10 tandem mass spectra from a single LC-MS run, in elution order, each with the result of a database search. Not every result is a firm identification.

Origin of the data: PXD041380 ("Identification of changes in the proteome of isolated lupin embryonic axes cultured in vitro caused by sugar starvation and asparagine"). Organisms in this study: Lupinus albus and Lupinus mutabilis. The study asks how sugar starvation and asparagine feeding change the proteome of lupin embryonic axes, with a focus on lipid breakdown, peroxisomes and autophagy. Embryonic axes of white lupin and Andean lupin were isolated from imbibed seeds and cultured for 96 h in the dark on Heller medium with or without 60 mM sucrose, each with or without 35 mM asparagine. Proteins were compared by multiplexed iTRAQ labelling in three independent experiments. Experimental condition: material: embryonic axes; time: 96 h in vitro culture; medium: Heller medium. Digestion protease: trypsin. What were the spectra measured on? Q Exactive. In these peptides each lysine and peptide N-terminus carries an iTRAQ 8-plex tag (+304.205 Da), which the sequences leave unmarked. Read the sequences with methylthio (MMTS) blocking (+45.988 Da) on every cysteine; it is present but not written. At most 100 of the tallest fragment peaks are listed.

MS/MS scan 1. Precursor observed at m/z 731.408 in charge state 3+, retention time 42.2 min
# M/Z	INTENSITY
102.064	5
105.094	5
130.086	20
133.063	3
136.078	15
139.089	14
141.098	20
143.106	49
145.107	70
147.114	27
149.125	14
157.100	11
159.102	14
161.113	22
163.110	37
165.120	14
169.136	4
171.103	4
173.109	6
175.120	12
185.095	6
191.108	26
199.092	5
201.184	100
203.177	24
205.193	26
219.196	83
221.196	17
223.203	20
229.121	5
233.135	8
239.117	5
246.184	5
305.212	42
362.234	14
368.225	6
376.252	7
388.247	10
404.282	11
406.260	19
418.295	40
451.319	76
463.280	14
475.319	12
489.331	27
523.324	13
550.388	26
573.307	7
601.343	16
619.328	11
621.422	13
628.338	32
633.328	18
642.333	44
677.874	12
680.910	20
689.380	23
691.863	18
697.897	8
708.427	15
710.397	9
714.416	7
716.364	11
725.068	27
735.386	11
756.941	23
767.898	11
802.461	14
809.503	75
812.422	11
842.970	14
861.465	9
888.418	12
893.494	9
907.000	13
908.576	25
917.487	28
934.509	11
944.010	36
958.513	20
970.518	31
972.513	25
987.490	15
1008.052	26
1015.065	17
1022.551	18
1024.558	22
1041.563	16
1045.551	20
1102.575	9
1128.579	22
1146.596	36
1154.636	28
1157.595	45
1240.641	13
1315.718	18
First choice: TGPEIDQTHVSTAVK at M+1
Estimated confidence: 99%
Modifications: only the fixed ones
Molecular formula: C81[13C]14H159N25[15N]2O31
Theoretical neutral mass: 2190.2106 Da
Intensity explained: 29%
Peak labels: y1+ 451.32 | y2+ 550.39 | y3+ 621.42 | y5+ 809.50 | y6+ 908.58 | y7++ 523.32 | y14++ 893.49 | b1+ 406.26 | b2+ 463.28 | b4+ 689.38 | b5+ 802.46 | b6+ 917.49 | b7+ 1045.55 | b8+ 1146.60 | b9++ 642.33 | b10++ 691.86 | b11++ 735.39 | b8-H2O+ 1128.58 | b9-H2O++ 633.33 | b13-H2O++ 812.42 | p-H2O+++ 725.07 | intact tag 305.21

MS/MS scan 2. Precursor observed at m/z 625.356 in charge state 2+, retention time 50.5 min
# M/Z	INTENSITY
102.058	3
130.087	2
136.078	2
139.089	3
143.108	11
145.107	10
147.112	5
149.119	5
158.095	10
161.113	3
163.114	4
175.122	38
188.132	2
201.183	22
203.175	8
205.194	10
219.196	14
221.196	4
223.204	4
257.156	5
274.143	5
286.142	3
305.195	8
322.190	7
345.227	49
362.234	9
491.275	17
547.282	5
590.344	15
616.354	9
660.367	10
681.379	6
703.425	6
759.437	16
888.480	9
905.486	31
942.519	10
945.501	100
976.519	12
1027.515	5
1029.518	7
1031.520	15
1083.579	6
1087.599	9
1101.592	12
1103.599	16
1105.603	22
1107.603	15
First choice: no peptide assigned

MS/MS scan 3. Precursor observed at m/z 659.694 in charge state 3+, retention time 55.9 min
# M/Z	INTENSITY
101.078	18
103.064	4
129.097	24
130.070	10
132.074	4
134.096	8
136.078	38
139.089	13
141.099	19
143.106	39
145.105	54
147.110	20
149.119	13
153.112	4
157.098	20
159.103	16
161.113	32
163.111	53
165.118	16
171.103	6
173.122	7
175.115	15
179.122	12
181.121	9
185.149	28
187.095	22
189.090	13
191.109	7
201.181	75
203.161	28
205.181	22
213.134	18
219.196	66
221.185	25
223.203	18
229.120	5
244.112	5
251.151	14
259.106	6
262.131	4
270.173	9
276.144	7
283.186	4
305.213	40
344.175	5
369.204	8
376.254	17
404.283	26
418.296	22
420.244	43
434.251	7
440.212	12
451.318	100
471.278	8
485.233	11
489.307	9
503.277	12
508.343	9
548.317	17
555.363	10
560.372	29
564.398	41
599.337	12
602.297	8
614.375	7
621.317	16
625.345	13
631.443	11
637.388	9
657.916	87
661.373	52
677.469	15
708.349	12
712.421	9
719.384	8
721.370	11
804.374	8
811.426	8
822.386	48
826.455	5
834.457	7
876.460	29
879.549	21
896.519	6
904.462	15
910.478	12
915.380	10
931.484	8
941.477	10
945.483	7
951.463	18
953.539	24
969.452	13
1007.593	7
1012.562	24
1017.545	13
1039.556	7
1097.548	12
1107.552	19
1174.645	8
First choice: DSNSNFENSILK at M+1
Estimated confidence: 90%
Next best: DSNSNFEN[Deamidated]SILK 5%
Either deamidation, or the instrument picked a heavier isotope.
Modifications: only the fixed ones
Molecular formula: C71[13C]14H138N22[15N]2O29
Theoretical neutral mass: 1975.0472 Da
Intensity explained: 19%
Peak labels (best match): y1+ 451.32 | y2+ 564.40 | y6+ 1007.59 | b1+ 420.24 | b3+ 621.32 | b4+ 708.35 | b5+ 822.39 | b6+ 969.45 | b5-H2O+ 804.37 | b6-H2O+ 951.46 | intact tag 305.21

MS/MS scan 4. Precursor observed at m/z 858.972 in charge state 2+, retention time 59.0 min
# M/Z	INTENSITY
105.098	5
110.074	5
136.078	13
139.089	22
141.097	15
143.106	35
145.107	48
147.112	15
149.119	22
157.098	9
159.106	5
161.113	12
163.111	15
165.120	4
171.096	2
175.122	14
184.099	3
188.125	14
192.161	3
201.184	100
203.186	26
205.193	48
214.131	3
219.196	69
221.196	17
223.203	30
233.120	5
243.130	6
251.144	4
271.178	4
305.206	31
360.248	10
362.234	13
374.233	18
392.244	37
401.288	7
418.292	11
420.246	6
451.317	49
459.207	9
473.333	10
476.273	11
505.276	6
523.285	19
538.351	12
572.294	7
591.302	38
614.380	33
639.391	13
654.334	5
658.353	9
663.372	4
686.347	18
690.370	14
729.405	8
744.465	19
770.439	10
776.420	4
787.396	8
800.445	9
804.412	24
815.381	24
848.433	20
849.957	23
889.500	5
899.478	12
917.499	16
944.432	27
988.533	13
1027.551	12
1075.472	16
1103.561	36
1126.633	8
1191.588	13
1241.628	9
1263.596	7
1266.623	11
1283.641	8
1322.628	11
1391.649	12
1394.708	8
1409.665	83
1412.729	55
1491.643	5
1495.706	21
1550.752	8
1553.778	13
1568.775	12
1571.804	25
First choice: none found

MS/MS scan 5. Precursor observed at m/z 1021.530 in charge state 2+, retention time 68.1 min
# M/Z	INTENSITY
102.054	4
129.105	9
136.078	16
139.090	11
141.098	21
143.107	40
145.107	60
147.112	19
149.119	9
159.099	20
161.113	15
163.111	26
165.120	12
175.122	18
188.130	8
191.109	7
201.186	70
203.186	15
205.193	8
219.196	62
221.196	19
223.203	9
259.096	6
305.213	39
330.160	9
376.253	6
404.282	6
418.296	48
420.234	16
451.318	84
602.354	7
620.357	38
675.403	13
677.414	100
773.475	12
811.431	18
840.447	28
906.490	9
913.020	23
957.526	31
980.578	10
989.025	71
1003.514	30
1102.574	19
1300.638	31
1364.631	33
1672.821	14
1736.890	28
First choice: LSDGYYVM[Oxidation]N[Deamidated]PEK at M+1
Estimated confidence: 85%
Next best: LSDGYYVM[Oxidation]NPEK at M+2 5%
Either deamidation, or the instrument picked a heavier isotope.
Modifications: oxidation on M8 and deamidation on N9
Molecular formula: C77[13C]14H141N19[15N]2O29S
Theoretical neutral mass: 2040.0335 Da
Intensity explained: 45%
Peak labels (best match): y1+ 451.32 | y3+ 677.41 | b1+ 418.30 | b3+ 620.36 | b5+ 840.45 | b6+ 1003.51 | b7+ 1102.57 | b9+ 1364.63 | b3-H2O+ 602.35 | b9-CH4SO+ 1300.64 | p-CH4SO++ 989.03 | imm(E) 102.05 | imm(Y) 136.08 | intact tag 305.21

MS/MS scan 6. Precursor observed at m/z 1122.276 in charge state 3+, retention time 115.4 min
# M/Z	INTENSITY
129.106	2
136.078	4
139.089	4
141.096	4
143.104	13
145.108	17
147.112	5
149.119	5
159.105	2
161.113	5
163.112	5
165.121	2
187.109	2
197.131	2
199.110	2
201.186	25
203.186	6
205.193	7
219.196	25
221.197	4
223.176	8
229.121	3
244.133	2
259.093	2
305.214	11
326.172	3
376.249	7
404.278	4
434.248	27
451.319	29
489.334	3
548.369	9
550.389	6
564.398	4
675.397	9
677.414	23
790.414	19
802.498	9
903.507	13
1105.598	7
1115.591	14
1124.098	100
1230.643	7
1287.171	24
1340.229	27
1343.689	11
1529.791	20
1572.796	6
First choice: ELGADLPIDYTKENFEELPEK at M+2
Estimated confidence: 85%
Next best: other 15%
Modifications: only the fixed ones
Molecular formula: C131[13C]21H240N33[15N]3O48
Theoretical neutral mass: 3361.8061 Da
Intensity explained: 35%
Peak labels: y1+ 451.32 | y3+ 677.41 | y15++ 1230.64 | b1+ 434.25 | b4+ 675.40 | b5+ 790.41 | b6+ 903.51 | b17++ 1287.17 | b18++ 1343.69 | p-H2O+++ 1115.59 | internal-DLP 326.17 | imm(Y) 136.08 | intact tag 305.21

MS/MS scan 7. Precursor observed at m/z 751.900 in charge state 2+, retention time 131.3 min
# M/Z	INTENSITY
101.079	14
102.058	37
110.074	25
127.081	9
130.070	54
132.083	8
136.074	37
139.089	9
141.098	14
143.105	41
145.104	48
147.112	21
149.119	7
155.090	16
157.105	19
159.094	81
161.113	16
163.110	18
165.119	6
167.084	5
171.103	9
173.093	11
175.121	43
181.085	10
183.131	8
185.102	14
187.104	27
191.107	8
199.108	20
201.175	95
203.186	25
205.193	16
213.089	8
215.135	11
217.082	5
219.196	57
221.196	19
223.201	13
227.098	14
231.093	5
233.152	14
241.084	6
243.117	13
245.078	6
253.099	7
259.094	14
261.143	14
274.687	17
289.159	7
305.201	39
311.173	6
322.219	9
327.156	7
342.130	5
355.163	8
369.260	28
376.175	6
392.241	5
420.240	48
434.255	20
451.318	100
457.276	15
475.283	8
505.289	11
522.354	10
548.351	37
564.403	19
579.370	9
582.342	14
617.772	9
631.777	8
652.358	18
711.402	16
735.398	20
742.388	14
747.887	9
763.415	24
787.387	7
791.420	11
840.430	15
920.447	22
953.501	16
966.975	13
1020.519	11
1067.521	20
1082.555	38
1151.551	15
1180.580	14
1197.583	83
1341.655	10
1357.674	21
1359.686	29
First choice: DEIEEFIFR at M+1
Estimated confidence: 90%
Modifications: only the fixed ones
Molecular formula: C62[13C]7H104N15[15N]O21
Theoretical neutral mass: 1500.7767 Da
Intensity explained: 15%
Peak labels: y1+ 175.12 | y4+ 582.34 | y6+ 840.43 | y7+ 953.50 | y8+ 1082.56 | b1+ 420.24 | b4+ 791.42 | b5+ 920.45 | b6+ 1067.52 | a1+ 392.24 | a4+ 763.42 | p-H2O++ 742.39

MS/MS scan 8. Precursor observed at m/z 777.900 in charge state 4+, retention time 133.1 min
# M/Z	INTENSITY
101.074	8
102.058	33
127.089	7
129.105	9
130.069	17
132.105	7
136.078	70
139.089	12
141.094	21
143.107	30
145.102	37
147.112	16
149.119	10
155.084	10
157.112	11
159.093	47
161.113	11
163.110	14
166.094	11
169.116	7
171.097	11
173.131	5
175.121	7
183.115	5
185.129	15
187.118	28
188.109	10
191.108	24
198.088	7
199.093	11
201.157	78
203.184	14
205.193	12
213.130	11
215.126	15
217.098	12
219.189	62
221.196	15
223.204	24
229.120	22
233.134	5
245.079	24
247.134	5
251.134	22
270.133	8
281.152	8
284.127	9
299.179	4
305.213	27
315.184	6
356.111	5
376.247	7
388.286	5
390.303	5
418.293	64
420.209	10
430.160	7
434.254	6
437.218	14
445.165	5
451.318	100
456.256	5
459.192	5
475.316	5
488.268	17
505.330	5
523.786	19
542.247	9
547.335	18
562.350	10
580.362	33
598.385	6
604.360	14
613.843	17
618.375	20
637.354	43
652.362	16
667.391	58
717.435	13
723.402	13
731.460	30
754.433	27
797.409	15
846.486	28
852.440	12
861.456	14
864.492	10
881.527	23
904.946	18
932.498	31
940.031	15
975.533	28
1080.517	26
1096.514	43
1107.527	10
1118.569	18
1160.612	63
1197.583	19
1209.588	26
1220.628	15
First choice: ISMSEEDLLN[Deamidated]GPGETYSVTLSEK
Estimated confidence: 85%
Next best: ISMSEEDLLNGPGETYSVTLSEK at M+1 5%
Either deamidation, or the instrument picked a heavier isotope.
Modifications: deamidation on N10
Molecular formula: C120[13C]14H218N30[15N]2O49S
Theoretical neutral mass: 3107.5682 Da
Intensity explained: 26%
Peak labels (best match): y1+ 451.32 | y2+ 580.36 | y3+ 667.39 | y5+ 881.53 | b1+ 418.29 | b2+ 505.33 | b4+ 723.40 | b5+ 852.44 | b7+ 1096.51 | b8+ 1209.59 | y2-H2O+ 562.35 | y5-NH3+ 864.49 | a1+ 390.30 | imm(Y) 136.08 | intact tag 305.21

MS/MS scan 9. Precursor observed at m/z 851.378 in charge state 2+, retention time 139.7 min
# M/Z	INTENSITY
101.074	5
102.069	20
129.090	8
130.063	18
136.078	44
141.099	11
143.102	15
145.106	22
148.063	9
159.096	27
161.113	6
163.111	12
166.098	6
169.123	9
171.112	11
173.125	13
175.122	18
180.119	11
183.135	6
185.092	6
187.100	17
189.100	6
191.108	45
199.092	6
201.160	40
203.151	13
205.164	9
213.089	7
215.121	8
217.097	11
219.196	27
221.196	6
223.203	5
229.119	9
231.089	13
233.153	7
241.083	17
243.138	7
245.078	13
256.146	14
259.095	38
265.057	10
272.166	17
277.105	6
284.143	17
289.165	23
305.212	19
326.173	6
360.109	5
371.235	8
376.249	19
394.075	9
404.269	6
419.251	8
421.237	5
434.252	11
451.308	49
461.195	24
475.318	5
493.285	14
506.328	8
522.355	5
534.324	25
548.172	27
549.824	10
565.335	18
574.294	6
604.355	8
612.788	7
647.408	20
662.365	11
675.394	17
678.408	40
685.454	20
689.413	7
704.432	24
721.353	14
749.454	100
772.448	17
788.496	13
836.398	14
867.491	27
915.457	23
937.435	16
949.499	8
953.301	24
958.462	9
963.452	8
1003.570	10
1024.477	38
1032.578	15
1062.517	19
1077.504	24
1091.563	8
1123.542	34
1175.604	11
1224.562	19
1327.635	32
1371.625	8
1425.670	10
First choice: M[Oxidation]ILAPWCDEEE
Estimated confidence: 99%
Modifications: oxidation on M1
Molecular formula: C66[13C]7H112N15[15N]O24S3
Theoretical neutral mass: 1700.7403 Da
Intensity explained: 19%
Peak labels: y1+ 148.06 | y2+ 277.11 | y7+ 953.30 | b2+ 565.34 | b3+ 678.41 | b4+ 749.45 | b6+ 1032.58 | b9+ 1425.67 | y2-H2O+ 259.10 | b4-CH4SO+ 685.45 | intact tag 305.21

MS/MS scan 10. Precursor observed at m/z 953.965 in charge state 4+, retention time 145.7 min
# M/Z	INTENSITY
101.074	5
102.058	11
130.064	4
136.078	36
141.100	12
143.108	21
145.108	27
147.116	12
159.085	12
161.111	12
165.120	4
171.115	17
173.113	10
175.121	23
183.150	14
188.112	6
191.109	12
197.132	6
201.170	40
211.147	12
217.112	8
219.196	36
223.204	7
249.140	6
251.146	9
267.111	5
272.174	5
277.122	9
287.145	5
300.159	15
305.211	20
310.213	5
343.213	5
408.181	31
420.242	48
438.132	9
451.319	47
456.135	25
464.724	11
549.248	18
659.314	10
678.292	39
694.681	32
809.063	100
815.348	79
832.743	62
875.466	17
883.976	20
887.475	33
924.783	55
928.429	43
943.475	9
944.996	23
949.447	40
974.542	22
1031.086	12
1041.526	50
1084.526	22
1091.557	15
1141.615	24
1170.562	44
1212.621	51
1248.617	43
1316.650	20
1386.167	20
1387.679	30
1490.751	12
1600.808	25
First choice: DVVASHLDSGRPLDEEGVEDAFELLHEMNER
Estimated confidence: 70%
Next best: DVIASHLDSGRPVDEEGVEDAFELLHEMNER 15%; other 15%
The evidence is split between these peptides.
Peak labels (best match): y1+ 175.12 | y4+ 549.25 | y5+ 678.29 | y6+ 815.35 | y6++ 408.18 | y7+ 928.43 | y7++ 464.72 | y8+ 1041.53 | y9+ 1170.56 | y10++ 659.31 | b1+ 420.24 | b8+ 1141.62 | b14++ 883.98 | b17+++ 694.68 | b20+++ 809.06 | b21++ 1248.62 | b21+++ 832.74 | b23+++ 924.78 | b14-NH3++ 875.47 | b25-H2O++ 1490.75 | p-H2O++++ 949.45 | internal-VA 171.12 | internal-PL-CO 183.15 | internal-PL 211.15 | internal-HE 267.11 | internal-FE 277.12 | intact tag 305.21